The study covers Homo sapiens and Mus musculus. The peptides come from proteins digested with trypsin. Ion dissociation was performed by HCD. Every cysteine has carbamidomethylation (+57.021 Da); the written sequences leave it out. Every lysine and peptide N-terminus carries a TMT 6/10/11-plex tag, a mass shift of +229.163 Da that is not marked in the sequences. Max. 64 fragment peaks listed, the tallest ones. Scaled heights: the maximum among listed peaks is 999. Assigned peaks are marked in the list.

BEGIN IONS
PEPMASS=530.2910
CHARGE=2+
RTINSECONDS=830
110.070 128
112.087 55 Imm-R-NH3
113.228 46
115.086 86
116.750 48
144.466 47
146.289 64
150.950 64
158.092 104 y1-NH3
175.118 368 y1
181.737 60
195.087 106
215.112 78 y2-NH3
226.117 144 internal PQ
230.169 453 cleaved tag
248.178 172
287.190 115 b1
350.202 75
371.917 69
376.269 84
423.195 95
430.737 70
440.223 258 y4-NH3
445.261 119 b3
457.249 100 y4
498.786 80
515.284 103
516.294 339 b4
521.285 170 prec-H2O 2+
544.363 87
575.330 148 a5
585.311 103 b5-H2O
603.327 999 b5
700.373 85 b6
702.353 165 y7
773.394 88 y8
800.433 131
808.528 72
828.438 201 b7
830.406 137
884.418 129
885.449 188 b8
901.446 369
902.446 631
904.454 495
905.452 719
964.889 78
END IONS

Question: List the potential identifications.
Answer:
  GASASPQGR	99%

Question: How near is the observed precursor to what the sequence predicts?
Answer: The theoretical value, m/z 530.2909, yields a relative error of +0.3 ppm.

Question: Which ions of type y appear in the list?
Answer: y1, y4, y7 and y8.

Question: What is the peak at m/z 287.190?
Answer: For m/z 287.190, the assignment is b1: the first residue (G), charge 1+.